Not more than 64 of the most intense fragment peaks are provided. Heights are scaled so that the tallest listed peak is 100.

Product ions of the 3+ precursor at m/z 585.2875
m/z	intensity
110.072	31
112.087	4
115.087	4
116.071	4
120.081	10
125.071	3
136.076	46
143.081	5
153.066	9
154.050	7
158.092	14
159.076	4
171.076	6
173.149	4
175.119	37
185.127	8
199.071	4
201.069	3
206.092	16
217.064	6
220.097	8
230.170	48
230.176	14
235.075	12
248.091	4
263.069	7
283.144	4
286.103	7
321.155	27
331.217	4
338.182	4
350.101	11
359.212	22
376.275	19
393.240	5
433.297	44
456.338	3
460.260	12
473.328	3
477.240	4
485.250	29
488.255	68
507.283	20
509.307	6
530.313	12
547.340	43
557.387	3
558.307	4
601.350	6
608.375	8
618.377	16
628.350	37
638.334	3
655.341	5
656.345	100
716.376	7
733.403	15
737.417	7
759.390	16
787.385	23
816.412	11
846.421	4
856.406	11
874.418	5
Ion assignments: y1 at 376.275, y2 at 433.297, y3 at 547.340, y4 at 618.377, y5 at 733.403, b1 at 359.212, b2 at 488.255, b4 at 656.345, b5 at 787.385, b6 at 874.418, y3-NH3 at 530.313, y4-NH3 at 601.350, y5-NH3 at 716.376, b4-H2O at 638.334, b6-H2O at 856.406, a1 at 331.217, a2 at 460.260, a4 at 628.350, a5 at 759.390, a6 at 846.421, SM[+15.9949]-H2O internal at 217.064, SM[+15.9949] internal at 235.075, M[+15.9949]D internal at 263.069, SM[+15.9949]D internal at 350.101, cleaved tag at 230.170
Proposed peptide: [+229.1629]-EEPAMSM[+15.9949]DANGK[+229.1629]
Confidence: 0.99
Close rivals: none close
PTMs: a TMT 6/10/11-plex tag on the N-terminus, oxidation on M7 and a TMT 6/10/11-plex tag on K12
Precursor mass error: -1.2 ppm
Cleavages seen: 10 of 11
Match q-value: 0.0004
Observed mass: 1752.841 Da
Order not fixed by the main ion series: P3-A4

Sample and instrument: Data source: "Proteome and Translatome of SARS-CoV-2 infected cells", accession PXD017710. Source species: Homo sapiens. Experimental condition: run type: fraction series; material: cells; fraction: 2. The proteins were cleaved with trypsin. Instrument used: Q Exactive HF. Fragmentation used: HCD.